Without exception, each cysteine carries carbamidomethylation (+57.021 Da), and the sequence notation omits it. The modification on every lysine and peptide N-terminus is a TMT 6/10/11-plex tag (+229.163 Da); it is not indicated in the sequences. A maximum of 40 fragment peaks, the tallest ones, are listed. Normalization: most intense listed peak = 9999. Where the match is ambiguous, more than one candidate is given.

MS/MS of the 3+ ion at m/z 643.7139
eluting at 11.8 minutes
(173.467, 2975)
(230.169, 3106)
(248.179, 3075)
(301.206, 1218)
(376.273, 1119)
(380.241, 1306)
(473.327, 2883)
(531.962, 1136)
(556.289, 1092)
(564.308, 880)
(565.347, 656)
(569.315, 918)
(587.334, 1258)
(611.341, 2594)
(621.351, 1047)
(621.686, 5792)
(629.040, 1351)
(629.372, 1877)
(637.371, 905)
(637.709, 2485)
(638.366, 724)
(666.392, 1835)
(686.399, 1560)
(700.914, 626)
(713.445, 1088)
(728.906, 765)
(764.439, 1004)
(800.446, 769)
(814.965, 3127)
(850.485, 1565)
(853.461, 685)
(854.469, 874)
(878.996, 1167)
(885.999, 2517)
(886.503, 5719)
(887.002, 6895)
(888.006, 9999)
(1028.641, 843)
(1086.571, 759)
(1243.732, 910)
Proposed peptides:
1. ATGAGVNTGAGITRPK - almost certain, 99%
Elemental formula: C77[13C]8H147N23[15N]2O25 | Calculated mass: 1928.1209 Da | Bond coverage: 9 of 15 | Residues the ladder does not order: G3-G5, G9-G11, I12-R14
Explained peaks: 230.169: intact tag | 301.206: b1 | 376.273: y1 | 473.327: y2 | 565.347: y9++ | 587.334: b5 | 637.709: precursor-H2O+++ | 686.399: b6 | 713.445: y4-NH3 | 728.906: b14++ | 764.439: y14++ | 800.446: b7 | 814.965: y15++ | 1028.641: y8 | 1086.571: b11 | 1243.732: y10

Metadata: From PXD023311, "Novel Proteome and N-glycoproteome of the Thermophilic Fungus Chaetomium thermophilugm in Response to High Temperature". Sample species: Thermochaetoides thermophila. Proteolysis was carried out with trypsin. Spectra from Q Exactive Plus, fragmentation method HCD.